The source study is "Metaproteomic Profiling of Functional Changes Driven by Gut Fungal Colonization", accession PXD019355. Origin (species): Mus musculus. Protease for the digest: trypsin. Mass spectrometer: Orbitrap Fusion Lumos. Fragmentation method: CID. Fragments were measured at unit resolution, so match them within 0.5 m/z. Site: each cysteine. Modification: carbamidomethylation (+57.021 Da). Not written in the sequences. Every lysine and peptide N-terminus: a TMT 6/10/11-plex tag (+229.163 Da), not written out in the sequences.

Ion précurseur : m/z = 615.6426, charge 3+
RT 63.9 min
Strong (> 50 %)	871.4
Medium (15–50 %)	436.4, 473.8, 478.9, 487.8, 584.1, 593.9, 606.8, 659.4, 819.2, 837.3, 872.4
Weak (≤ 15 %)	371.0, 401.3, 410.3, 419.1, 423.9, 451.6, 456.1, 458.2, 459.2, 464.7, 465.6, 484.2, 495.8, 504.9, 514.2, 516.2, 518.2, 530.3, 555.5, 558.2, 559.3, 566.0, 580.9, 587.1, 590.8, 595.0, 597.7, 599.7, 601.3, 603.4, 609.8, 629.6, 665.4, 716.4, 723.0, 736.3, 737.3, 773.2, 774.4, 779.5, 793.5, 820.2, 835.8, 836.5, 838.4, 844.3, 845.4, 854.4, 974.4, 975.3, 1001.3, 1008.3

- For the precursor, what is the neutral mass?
  Subtract 1.00728 from the m/z and multiply the result by 3: 1843.906 Da.

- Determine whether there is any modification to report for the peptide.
  No, nothing to report.

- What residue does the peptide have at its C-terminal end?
  It is arginine (R).

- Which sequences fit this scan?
  ACGFATHPDEELLR
Certainty: confident
Alternative assignments: none found

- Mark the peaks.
  y3	401.3
y4	530.3
y5	659.4
y6	774.4
y7	871.4
y7 2+	436.4
y8	1008.3
y8 2+	504.9
y9 2+	555.5
y10 2+	590.8
b3	518.2
b4	665.4
b5	736.3
b6	837.3
b7	974.4
b7 2+	487.8
b9 2+	593.9
b11 2+	723.0
b12 2+	779.5
b7-H2O 2+	478.9
p-H2O 3+	609.8
b5 M+1	737.3
b6 M+1	838.4
y7 M+1	872.4
b7 M+1	975.3

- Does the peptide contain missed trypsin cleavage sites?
  Missed sites: 0.

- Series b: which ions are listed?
  b3, b4, b5, b6, b7, b9, b11 and b12.

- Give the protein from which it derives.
  Microsomal triglyceride transfer protein large subunit (Mttp, O08601), residues 396 to 409.